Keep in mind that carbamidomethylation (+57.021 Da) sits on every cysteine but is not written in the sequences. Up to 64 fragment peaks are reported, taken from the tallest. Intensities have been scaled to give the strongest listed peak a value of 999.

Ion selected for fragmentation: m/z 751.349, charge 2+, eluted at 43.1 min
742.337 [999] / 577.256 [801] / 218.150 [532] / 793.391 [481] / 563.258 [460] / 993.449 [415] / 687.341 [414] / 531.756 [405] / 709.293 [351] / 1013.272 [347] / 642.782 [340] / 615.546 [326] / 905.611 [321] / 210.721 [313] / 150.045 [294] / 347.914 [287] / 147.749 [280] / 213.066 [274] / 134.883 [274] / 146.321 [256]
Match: EREQHIAECMAK
Match confidence: fairly confident, 90%
Modified residues: only the fixed ones
Molecular formula: C60H100N20O21S2
Share of listed intensity explained: 43%
Neutral mass: 1500.683 Da
Matched peaks:
218.150: y2
577.256: b9++
642.782: b10++
709.293: y6
742.337: precursor-H2O++
793.391: b6

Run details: Species in the dataset: Homo sapiens and Mus musculus. For digestion, trypsin was used. Mass spectrometer: Q Exactive.